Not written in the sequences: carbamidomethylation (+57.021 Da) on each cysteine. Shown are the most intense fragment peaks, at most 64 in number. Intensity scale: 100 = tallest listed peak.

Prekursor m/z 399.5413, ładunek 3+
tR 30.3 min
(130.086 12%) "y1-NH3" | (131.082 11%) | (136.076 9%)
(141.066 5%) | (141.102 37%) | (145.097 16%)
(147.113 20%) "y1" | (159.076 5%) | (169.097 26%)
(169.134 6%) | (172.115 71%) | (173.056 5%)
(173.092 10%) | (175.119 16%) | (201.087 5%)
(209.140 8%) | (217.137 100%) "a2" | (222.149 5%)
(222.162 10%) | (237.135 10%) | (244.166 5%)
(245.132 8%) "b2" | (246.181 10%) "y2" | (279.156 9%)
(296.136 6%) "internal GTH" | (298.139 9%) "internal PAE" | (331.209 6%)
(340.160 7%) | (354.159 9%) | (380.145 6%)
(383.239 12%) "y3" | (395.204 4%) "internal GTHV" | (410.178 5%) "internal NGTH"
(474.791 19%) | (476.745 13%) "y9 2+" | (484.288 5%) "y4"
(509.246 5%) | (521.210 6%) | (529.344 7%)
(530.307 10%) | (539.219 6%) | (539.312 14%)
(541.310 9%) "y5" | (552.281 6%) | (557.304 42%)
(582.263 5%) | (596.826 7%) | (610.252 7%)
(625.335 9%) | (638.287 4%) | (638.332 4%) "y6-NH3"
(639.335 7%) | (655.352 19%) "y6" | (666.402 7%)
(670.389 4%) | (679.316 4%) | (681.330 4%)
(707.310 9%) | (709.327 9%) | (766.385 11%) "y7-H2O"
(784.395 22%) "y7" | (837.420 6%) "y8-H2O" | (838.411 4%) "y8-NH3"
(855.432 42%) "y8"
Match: MLPAENGTHVK - 0.99
Calculated monoisotopic mass: 1195.6019 Da | Error: +0.1 ppm | Share of listed intensity explained: 40% | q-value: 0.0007 | From protein: starch synthase (KK1_017328, A0A151T6W8)

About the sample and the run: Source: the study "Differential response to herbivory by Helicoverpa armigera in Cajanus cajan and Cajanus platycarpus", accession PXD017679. organism=Cajanus cajan. The sample: material: leaf. For digestion, trypsin was used. The experiment used Q Exactive HF as its mass spectrometer.